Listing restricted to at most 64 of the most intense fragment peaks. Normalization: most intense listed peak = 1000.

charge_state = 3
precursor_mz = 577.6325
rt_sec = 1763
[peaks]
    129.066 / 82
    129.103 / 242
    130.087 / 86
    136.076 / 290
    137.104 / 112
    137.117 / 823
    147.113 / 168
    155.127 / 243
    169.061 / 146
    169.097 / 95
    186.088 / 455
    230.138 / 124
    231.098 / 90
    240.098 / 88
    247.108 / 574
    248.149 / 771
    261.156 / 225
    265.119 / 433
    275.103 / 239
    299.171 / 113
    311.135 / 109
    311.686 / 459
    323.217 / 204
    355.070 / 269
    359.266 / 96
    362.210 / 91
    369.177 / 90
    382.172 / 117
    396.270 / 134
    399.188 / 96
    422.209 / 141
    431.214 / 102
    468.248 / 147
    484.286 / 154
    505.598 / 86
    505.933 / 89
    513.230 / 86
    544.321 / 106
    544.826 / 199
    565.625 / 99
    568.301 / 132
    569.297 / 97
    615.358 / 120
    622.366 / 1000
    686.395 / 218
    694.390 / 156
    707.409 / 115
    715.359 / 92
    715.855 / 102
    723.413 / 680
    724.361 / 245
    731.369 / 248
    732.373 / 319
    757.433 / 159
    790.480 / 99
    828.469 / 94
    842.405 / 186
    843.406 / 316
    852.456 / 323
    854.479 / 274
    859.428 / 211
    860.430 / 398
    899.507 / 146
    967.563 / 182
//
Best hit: EK[+8.0142]PATENTETPEAAVK[+8.0142] 85%
Chemical formula: C60[13C]12H119N15[15N]4O29; Error: +3.0 ppm; Cleavages seen: 5 of 15; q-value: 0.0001; Measured neutral mass: 1729.876 Da; Residues whose order the peaks leave open: E1-T8, P11-E12, A13-V15
Peak annotations:
y(1)-H2O: 137.117
y(1): 155.127
b(2)-H2O: 248.149
y(6) 2+: 311.686
y(7) 2+: 362.210
int PEAA: 369.177
y(4): 396.270
int PATE: 399.188
b(8)-H2O 2+: 431.214
y(9)-H2O 2+: 468.248
int PATEN: 513.230
y(6): 622.366
y(7): 723.413
y(14)-H2O 2+: 724.361
y(8): 852.456

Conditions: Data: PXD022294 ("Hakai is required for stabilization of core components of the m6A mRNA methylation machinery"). Source organism: Drosophila melanogaster. The enzyme used for digestion was trypsin. MS2 spectra: HCD, acquired on Q Exactive Plus.